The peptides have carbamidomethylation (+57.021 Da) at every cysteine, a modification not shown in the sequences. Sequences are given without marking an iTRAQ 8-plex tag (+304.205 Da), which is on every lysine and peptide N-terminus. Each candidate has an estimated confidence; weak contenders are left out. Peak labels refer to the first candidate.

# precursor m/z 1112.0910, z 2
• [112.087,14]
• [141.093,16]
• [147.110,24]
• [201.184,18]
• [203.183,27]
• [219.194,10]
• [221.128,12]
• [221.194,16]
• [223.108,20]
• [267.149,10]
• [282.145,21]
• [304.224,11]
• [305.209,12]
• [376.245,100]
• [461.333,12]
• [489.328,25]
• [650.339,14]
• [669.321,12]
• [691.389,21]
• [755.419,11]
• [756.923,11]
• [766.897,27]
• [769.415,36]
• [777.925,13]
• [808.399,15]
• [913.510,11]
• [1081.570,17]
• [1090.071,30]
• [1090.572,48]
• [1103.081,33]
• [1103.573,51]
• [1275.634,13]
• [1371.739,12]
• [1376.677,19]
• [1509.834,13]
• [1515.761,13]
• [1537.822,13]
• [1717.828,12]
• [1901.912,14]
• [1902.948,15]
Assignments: {"y2": 223.108, "y6": 669.321, "y11": 1275.634, "y12": 1376.677, "y13++": 766.897, "b1": 376.245, "b2": 489.328, "b4": 691.389, "b9++": 650.339, "b11++": 777.925, "y7-NH3": 808.399, "y13-NH3": 1515.761, "y15-NH3": 1717.828, "b11-NH3": 1537.822, "b11-NH3++": 769.415, "a2": 461.333, "precursor-H2O++": 1103.081, "precursor-NH3++": 1103.573, "Imm-R-NH3": 112.087, "whole tag": 305.209}
Likeliest peptide: ALSDRTYSTVRPTTFFG (confidence 99%)
Elemental formula: C93[13C]7H155N26[15N]O30
Theoretical neutral mass: 2222.1638 Da
Precursor mass error: +1.6 ppm
Intensity explained: 58%
Backbone bonds with an ion: 8 of 16
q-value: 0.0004
Protein match: 60S ribosomal protein L18a (PTTT1_LOCUS14136, A0A8J9T2G5)
Position in protein: 167-183
Residues the ladder does not order: S3-D4, Y7-T9, V10-R11, P12-F15, F16-G17

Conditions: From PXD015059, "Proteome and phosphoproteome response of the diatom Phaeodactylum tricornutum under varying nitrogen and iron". Taxon: Phaeodactylum tricornutum. Sample conditions: material: cells. The protein sample was treated with trypsin for digestion. Analysis was carried out on LTQ Orbitrap Velos.